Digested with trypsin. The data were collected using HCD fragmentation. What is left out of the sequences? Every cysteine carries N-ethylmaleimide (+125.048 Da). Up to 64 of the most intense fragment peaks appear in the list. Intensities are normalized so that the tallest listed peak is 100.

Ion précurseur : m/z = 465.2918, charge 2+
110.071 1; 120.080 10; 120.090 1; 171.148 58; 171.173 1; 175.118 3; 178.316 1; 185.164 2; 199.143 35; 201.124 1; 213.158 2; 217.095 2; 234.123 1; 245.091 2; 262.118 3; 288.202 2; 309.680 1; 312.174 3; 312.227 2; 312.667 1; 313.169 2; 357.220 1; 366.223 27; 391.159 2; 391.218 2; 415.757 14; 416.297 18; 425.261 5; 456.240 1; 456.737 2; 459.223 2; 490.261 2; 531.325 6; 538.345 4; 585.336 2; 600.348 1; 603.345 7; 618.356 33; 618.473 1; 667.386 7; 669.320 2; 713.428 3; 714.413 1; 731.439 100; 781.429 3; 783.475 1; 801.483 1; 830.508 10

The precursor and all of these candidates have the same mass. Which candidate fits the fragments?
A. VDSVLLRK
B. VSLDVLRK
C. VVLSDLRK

C, VVLSDLRK. b and y ions matched: 4 for A, 4 for B and 11 for C.

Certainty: almost certain, 99%
Peak annotations:
- 416.297: y3
- 531.325: y4
- 618.356: y5
- 309.680: y5++
- 731.439: y6
- 366.223: y6++
- 830.508: y7
- 415.757: y7++
- 199.143: b2
- 312.227: b3
- 783.475: b7
- 600.348: y5-H2O
- 713.428: y6-H2O
- 714.413: y6-NH3
- 357.220: y6-H2O++
- 171.148: a2
- 185.164: int(VL-CO)
- 201.124: int(LS)
- 213.158: int(VL)